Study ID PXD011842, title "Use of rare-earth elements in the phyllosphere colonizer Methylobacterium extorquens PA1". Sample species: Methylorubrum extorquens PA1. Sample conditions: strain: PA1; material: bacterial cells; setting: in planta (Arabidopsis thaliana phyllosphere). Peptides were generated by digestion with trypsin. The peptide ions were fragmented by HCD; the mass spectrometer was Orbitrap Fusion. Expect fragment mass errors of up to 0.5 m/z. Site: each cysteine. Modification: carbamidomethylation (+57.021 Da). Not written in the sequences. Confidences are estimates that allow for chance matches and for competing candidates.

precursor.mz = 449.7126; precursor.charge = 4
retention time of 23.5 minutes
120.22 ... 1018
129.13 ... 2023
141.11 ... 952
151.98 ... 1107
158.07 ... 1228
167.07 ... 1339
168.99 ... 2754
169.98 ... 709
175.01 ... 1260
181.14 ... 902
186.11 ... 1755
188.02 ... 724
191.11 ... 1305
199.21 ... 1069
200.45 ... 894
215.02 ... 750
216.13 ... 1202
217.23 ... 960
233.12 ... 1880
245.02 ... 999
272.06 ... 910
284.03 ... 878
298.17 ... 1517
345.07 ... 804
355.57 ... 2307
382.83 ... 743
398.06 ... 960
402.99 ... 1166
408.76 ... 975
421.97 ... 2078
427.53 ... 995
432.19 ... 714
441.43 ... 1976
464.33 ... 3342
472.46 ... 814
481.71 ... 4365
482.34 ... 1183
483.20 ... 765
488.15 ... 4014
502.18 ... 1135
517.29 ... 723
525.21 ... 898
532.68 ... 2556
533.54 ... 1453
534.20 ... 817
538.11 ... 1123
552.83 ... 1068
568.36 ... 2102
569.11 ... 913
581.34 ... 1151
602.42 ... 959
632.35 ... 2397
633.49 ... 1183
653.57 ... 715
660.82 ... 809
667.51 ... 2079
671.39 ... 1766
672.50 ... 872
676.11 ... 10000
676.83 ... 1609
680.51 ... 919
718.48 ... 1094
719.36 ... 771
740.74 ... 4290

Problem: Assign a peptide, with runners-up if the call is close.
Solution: GQMESGAAHYQTFGRR
ID confidence: very strong, 99%

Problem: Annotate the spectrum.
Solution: {"y_12++": 676.11, "y_13++": 740.74, "y_7++": 464.33, "y_11++": 632.35, "y_9++": 568.36, "b_2+": 186.11, "y_1+": 175.01, "a_2+ or y_1-NH3+": 158.07, "imm F": 120.22, "y_6++": 382.83}